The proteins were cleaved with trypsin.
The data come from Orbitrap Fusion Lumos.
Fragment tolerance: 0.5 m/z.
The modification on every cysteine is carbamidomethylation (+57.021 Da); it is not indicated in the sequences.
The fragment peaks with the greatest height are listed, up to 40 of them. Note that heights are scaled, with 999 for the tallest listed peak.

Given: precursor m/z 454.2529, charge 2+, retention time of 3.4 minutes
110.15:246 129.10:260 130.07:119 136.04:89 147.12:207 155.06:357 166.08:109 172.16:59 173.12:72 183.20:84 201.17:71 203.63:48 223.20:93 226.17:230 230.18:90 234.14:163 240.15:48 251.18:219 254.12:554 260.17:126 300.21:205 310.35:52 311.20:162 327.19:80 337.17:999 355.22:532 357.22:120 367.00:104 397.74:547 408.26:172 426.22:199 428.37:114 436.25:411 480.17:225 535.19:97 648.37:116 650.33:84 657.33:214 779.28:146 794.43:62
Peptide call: LHDNPALK
Certainty: 0.99
PTMs: none
Molecular formula: C40H66N12O12
Fragment matches: 147.12 -> y1 +K; 260.17 -> y2 +L; 428.37 -> y4 +PA; 657.33 -> y6 +DN; 794.43 -> y7 +H; 397.74 -> y7^2; 251.18 -> b2 +LH; 480.17 -> b4 +DN; 648.37 -> b6 +PA; 129.10 -> y1-H2O; 223.20 -> a2; 110.15 -> imm. H